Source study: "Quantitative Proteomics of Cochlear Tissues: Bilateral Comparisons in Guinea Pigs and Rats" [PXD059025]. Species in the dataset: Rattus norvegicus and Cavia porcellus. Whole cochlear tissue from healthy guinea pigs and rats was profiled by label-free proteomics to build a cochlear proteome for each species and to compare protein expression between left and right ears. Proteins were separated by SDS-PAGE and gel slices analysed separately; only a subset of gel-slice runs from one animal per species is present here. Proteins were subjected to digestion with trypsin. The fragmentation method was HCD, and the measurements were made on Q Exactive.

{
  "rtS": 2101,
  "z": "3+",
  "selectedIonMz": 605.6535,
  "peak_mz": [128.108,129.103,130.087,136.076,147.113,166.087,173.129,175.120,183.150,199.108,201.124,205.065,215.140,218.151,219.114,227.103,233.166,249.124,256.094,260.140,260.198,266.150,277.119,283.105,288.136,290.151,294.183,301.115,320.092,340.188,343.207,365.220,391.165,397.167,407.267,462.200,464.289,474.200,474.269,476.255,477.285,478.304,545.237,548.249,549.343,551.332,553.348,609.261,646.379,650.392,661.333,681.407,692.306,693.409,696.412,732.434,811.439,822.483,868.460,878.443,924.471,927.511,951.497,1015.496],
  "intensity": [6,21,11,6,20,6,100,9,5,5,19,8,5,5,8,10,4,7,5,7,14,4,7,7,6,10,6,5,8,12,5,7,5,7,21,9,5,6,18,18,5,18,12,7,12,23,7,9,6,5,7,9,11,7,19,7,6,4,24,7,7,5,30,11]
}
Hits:
1. MQHLEETLTPELVFK [high, 90%]
Modifications: none; Elemental formula: C82H131N19O25S; Error: +5.6 ppm; Matched intensity: 10%; Cleavages seen: 4 of 14; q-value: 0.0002; Protein match: Serine proteinase inhibitor A3K (SERPINA3K, P22323); Position in protein: 276-290; Species: Cavia porcellus; Observed mass: 1813.939 Da
Fragment annotation: 129.10 -> y1-H2O, 130.09 -> y1-NH3, 147.11 -> y1, 294.18 -> y2, 397.17 -> b3, 732.43 -> y6